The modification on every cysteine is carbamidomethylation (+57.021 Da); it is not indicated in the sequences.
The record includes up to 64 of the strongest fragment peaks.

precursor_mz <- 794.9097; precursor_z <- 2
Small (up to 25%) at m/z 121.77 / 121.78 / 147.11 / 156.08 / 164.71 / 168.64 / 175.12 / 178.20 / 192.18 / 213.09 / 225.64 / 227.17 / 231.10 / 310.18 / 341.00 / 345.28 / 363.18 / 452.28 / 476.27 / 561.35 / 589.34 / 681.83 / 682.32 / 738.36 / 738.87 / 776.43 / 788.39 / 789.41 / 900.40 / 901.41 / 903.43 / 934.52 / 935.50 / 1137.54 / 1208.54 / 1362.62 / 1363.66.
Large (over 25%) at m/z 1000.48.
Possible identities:
#1 ILGPAHPDTSYYVR: 99%
Mods: none
Elemental formula: C73H109N19O21
Calculated mass: 1587.8045 Da
Error: +0.2 ppm
Intensity explained: 70%
Bond coverage: 7 of 13
Residues whose order the peaks leave open: G3-A5, T9-V13
Assigned peaks: 175.12 (y1) | 213.09 (internal-PD) | 227.17 (b2) | 363.18 (internal-GPAH) | 452.28 (b5) | 561.35 (a6) | 589.34 (b6) | 681.83 (y12^2+) | 738.36 (y13^2+) | 738.87 (y13^2+ isotope) | 788.39 (y6) | 903.43 (y7) | 1000.48 (y8) | 1137.54 (y9) | 1362.62 (y12)

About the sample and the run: Species in the dataset: Spodoptera frugiperda and Trichoplusia ni. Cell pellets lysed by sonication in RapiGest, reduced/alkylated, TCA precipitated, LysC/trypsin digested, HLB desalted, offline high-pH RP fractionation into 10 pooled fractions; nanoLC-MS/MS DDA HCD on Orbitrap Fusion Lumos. Experimental condition: strain: High Five; material: cells; extract: tryptic peptides, high pH reversed-phase prefractionated; method: MaxQuant Andromeda peak list, HCD FTMS. Digested with trypsin. Charge deconvolution was applied to those fragments whose charge was readable.